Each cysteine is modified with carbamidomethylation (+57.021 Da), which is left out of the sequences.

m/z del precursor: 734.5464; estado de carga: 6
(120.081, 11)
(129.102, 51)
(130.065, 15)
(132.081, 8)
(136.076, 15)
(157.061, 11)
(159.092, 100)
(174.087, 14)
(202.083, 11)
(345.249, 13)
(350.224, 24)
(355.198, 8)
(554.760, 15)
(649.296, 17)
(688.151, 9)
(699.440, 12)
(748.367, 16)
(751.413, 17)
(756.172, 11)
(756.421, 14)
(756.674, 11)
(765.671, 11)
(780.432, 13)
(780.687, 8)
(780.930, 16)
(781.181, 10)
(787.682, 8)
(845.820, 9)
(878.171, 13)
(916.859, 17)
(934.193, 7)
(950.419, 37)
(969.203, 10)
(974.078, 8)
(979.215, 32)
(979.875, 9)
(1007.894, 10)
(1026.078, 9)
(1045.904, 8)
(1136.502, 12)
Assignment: DGYKNAVSDWMNSGESEETVKKYAEAVRKLFGLPEKKVV (confidence 0.90)
PTMs: none
Calculated monoisotopic mass: 4401.2315 Da
Matched intensity: 51%
Cleavages seen: 10 of 38
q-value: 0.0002
Protein match: 28S ribosomal protein S35, mitochondrial (LOC113508990, A0A7E5X5V2)
Taxon: Trichoplusia ni
Peak identities: W immonium (159.09); b9 (950.42); y6 2+ (350.22); b6 (649.30); y24 3+ (916.86); b7 (748.37); Y immonium (136.08); internal NS-CO (174.09); y3 (345.25); y6 (699.44); b10 (1136.50); F immonium (120.08); internal NS (202.08); y27 3+ (1007.89); y28 3+ (1045.90); y17 2+ (974.08); internal PEK (355.20)

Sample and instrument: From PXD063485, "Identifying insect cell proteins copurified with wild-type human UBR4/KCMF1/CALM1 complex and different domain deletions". Sampled organism(s): Trichoplusia ni. Sample details: strain: High Five cells; material: purified recombinant human UBR4/KCMF1/CALM1 complex with copurified insect proteins; extract: HisTrap affinity and size-exclusion purification. The enzyme used for digestion was Asp-N. Instrument and fragmentation method: Orbitrap Exploris 480, HCD.